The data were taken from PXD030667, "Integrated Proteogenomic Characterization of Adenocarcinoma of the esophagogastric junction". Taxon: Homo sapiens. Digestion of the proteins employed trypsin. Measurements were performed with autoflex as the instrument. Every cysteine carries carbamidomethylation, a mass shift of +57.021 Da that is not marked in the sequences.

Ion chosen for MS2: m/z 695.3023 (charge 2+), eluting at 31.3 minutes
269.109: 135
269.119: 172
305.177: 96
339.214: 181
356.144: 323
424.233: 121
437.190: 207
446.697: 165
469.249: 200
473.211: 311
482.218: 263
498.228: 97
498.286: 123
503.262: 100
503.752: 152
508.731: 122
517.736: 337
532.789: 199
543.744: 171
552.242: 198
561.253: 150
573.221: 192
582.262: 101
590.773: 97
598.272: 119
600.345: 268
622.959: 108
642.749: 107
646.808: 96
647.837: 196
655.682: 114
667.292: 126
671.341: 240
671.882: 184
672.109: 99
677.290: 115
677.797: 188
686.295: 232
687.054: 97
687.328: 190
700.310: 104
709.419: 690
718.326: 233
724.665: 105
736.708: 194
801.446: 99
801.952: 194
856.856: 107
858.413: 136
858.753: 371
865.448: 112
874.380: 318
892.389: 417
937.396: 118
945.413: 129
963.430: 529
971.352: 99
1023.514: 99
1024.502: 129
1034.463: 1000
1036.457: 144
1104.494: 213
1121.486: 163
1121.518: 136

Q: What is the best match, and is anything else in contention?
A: RLS(ph)PPSSSAASSY (confident, 98%)

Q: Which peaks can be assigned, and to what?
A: 269.109: y2; 339.214: b3-H3PO4; 356.144: y3; 437.190: b3; 446.697: b8++; 473.211: b9-H2O++; 482.218: b9++; 508.731: b10-H2O++; 517.736: b10++; 552.242: b11-H2O++; 561.253: b11++; 686.295: precursor-H2O++; 700.310: b6-H2O; 718.326: b6; 865.448: b9-H3PO4; 874.380: b8-H2O; 892.389: b8; 945.413: b9-H2O; 963.430: b9; 1023.514: b11-H3PO4; 1034.463: b10; 1121.486: b11

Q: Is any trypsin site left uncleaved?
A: Cleavage was missed after R1, for a total of 1.

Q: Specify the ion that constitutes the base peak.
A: m/z 1034.463 is identified as b10, representing the first 10 residues (RLSPPSSSAA), charge 1+.

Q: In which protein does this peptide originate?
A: Emerin (EMD, P50402), residues 47 to 59.

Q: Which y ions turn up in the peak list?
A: y2 and y3.